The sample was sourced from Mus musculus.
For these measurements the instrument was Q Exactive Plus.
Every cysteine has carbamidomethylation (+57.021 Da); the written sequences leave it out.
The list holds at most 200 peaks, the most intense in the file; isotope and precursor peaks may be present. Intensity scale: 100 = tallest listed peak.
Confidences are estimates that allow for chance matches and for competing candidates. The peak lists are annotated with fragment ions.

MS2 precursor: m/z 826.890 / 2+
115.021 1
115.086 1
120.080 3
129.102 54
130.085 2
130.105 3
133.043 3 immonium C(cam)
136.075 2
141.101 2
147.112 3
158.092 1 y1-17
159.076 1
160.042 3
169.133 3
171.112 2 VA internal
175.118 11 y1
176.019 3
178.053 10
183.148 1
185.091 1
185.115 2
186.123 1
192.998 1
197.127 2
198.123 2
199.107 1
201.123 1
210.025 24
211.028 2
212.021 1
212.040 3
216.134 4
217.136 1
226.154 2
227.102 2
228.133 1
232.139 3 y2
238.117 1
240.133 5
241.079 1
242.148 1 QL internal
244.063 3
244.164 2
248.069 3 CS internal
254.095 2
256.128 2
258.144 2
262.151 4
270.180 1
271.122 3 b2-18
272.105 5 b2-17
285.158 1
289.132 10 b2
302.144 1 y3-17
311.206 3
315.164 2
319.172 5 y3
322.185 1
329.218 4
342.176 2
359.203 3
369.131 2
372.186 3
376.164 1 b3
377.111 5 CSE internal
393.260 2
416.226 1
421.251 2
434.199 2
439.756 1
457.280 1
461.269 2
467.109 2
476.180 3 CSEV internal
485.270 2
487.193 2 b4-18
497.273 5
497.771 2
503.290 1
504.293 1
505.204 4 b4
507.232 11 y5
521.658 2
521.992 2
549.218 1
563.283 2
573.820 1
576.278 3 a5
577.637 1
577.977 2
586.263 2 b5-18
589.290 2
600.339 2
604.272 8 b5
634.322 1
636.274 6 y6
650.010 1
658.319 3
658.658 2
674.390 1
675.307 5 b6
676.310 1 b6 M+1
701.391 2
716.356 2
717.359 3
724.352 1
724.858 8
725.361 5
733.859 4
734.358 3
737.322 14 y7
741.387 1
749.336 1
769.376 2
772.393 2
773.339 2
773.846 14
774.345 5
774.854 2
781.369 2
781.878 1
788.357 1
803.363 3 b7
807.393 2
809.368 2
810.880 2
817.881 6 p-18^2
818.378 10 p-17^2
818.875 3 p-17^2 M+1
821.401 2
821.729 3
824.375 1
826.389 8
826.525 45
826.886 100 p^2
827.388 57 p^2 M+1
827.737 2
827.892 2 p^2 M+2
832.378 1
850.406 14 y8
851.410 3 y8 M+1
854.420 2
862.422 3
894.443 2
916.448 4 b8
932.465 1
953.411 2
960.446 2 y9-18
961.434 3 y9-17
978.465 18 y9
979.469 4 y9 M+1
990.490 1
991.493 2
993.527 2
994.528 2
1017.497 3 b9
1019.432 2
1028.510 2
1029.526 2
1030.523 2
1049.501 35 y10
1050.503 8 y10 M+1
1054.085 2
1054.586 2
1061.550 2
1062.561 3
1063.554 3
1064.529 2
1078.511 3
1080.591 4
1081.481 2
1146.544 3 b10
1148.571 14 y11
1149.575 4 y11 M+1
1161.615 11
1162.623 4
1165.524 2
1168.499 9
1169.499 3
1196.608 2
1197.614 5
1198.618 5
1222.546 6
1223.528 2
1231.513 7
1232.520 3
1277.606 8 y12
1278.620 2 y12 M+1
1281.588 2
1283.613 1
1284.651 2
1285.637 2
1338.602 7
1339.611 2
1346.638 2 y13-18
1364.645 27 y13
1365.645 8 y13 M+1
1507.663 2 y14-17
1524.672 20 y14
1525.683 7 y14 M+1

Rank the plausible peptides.
KCSEVAQLTEGMSGR (0.99)

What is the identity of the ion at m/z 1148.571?
The signal at m/z 1148.571 corresponds to y11, namely the last 11 residues (VAQLTEGMSGR), charge 1+.

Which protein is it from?
ATPase family AAA domain-containing protein 3A (Atad3a, Q925I1), residues 513 to 527.